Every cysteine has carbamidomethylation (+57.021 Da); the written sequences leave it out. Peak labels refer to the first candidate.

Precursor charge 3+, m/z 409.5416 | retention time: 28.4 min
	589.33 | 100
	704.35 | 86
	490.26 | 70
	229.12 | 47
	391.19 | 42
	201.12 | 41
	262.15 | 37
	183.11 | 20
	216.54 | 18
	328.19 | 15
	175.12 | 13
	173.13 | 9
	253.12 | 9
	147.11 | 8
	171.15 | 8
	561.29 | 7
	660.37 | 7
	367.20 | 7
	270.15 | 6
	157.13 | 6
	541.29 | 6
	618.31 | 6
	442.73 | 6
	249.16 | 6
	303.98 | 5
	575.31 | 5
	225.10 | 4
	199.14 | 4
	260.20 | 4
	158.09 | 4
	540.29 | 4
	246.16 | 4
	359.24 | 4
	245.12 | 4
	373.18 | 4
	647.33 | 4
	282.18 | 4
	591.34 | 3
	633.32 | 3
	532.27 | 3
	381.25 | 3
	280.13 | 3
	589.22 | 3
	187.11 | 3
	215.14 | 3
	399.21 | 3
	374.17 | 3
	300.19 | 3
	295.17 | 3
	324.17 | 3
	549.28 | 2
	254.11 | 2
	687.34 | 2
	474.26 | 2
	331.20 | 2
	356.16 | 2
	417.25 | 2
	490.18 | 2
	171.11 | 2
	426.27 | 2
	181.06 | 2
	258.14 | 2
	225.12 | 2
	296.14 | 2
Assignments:
- y1 +R, 175.12
- y2 +A, 246.16
- y3 +L, 359.24
- y4 +D, 474.26
- y5 +S, 561.29
- y6 +V, 660.37
- y7^2 +H, 399.21
- y8^2 +S, 442.73
- y10^2 +NV, 549.28
- y1-17, 158.09
- y10-18^2, 540.29
Matches:
1) ENVSHVSDLAR - good, 90%
PTMs: none
Calculated mass: 1225.6051 Da
Precursor mass error: -1.7 ppm
Share of listed intensity explained: 8%
Backbone bonds with an ion: 9 of 10
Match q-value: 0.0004
Protein: Dystrophin (DMD, A0AAA9T1N8)
Location: 2984-2994
Organism: Bos taurus
Neutral mass: 1225.603 Da

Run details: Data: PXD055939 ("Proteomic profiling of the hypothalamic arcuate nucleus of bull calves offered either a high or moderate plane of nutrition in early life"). Sample origin: Bos taurus. Sample details: material: hypothalamic arcuate nucleus. Digestion enzyme: trypsin. Recorded with HCD fragmentation (instrument: Q Exactive HF).